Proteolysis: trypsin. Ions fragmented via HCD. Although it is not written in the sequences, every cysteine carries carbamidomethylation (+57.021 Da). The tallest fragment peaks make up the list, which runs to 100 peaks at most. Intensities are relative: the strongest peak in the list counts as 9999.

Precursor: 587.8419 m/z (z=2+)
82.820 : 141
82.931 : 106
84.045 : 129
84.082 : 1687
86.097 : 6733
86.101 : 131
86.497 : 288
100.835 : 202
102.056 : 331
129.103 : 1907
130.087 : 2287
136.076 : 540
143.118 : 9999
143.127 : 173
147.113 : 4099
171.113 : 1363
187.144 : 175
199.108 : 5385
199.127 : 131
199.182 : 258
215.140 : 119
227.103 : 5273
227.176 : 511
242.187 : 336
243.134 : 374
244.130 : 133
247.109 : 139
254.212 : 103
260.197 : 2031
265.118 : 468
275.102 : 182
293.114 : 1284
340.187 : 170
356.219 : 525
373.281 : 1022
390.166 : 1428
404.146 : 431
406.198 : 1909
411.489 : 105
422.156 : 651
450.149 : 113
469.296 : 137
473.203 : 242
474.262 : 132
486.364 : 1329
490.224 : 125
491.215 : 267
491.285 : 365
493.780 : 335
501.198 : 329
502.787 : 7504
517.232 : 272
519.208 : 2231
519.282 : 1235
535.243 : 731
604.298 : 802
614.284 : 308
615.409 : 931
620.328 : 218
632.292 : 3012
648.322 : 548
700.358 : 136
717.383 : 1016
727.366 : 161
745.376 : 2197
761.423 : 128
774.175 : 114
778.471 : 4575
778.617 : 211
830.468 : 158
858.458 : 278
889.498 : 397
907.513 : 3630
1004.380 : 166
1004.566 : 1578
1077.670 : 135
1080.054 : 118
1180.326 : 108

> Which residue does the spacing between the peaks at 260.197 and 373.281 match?
Observed 113.084, residue mass 113.084, matched to leucine or isoleucine (L/I).

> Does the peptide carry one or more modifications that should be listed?
Negative.

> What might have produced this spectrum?
GIPEYELLIK (confidence 99%)

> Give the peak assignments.
| m/z | ion |
|---|---|
| 84.045 | immonium E-H2O |
| 84.082 | immonium K-NH3 |
| 86.097 | immonium L/I |
| 102.056 | immonium E |
| 129.103 | y1-H2O |
| 130.087 | y1-NH3 |
| 136.076 | immonium Y |
| 143.118 | a2 |
| 147.113 | y1 |
| 171.113 | b2 |
| 199.108 | internal-PE-CO |
| 199.182 | internal-LL-CO |
| 215.140 | internal-EL-CO |
| 227.103 | internal-PE |
| 227.176 | internal-LL |
| 242.187 | y2-H2O |
| 243.134 | internal-EL |
| 260.197 | y2 |
| 265.118 | internal-EY-CO |
| 275.102 | internal-EY-H2O |
| 293.114 | internal-EY |
| 340.187 | internal-IPE |
| 356.219 | internal-ELL |
| 373.281 | y3 |
| 390.166 | internal-PEY |
| 404.146 | internal-EYE-H2O |
| 406.198 | internal-YEL |
| 422.156 | internal-EYE |
| 486.364 | y4 |
| 493.780 | y8-H2O^2 |
| 502.787 | y8^2 |
| 519.208 | internal-PEYE |
| 519.282 | internal-YELL |
| 535.243 | internal-EYEL |
| 615.409 | y5 |
| 632.292 | internal-PEYEL |
| 745.376 | internal-PEYELL |
| 778.471 | y6 |
| 889.498 | y7-H2O |
| 907.513 | y7 |
| 1004.566 | y8 |

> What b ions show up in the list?
b2.

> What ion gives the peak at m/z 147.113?
The ion at m/z 147.113 is y1, corresponding to the last residue (K), charge 1+.

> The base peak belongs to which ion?
m/z 143.118 corresponds to a2, i.e. the first 2 residues (GI), charge 1+, minus CO.

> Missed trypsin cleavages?
No missed sites.